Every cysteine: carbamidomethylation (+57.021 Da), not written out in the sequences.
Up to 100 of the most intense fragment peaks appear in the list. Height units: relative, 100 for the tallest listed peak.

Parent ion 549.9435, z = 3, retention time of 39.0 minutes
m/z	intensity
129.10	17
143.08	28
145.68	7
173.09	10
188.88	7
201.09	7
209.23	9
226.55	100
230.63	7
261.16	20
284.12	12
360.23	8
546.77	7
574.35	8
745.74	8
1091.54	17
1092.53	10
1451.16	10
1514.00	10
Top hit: AAETALGYCHITVNK
Chance of being right: 0.90
Molecular formula: C71H114N20O23S | Theoretical neutral mass: 1646.8086 Da | Backbone bonds with an ion: 5 of 14 | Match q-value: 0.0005 | Protein match: Serine hydroxymethyltransferase (glyA, H9UAC1) | Precursor neutral mass: 1646.809 Da | Order not shown by the fragments: E3-L6, G7-H10, I11-T12, N14-K15
Fragment assignments:
mz,ion
129.10,y1-H2O
143.08,b2
261.16,y2
360.23,y3
574.35,y5
1091.54,y9

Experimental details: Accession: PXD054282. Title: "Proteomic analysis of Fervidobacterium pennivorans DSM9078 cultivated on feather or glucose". In terms of species, the sample is from Fervidobacterium pennivorans DSM 9078. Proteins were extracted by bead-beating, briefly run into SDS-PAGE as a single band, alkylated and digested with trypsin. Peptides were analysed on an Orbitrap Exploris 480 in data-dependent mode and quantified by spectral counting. Recorded for this sample: strain: DSM 9078; genome: CP003260. The peptides come from proteins digested with trypsin. The data come from Orbitrap Exploris 480.